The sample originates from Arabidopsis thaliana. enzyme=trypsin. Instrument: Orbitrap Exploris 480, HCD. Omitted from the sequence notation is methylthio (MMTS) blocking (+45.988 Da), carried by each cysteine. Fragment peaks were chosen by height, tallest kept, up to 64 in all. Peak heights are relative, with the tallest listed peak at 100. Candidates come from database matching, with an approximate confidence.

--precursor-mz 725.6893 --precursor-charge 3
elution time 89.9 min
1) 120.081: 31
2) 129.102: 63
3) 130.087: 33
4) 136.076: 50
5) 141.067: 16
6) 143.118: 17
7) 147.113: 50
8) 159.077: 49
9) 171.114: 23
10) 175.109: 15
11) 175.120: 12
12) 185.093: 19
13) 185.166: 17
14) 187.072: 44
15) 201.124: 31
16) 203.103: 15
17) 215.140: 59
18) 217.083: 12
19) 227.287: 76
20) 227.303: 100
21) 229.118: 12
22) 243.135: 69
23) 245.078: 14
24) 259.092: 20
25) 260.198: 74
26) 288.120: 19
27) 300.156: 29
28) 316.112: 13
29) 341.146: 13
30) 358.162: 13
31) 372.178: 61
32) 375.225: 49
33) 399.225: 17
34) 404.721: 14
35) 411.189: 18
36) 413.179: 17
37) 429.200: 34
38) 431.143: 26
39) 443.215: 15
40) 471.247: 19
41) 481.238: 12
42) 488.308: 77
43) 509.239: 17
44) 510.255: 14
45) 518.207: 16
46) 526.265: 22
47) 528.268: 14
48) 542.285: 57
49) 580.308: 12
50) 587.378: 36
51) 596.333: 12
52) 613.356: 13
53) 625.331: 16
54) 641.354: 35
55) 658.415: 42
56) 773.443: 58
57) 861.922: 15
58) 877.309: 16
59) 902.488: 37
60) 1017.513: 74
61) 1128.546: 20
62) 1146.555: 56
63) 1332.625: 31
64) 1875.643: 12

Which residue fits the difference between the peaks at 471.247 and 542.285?
The residue matching the gap of 71.038 is alanine (A), residue mass 71.037.

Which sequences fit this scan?
LEEVAVTTGEEDEDAVLDLK
Reliability: firm

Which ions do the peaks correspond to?
ion	m/z
y1	147.113
y2	260.198
y3	375.225
y4	488.308
y5	587.378
y6	658.415
y7	773.443
y8	902.488
y9	1017.513
y10	1146.555
y12	1332.625
b2	243.135
b3	372.178
b4	471.247
b5	542.285
b6	641.354
y1-H2O	129.102
y1-NH3	130.087
y10-H2O	1128.546
a2	215.140
a6	613.356
internal TG-H2O	141.067
internal VA-CO	143.118
internal TG	159.077
internal VA	171.114
internal TT-CO	175.109
internal TT-H2O	185.093
internal GE	187.072
internal VT	201.124
internal TT	203.103
internal ED-CO	217.083
internal EV	229.118
internal ED	245.078
internal EE	259.092
internal TGE	288.120
internal EVA	300.156
internal GEE	316.112
internal EEV	358.162
internal EVAV	399.225
internal EEVA	429.200
internal GEED	431.143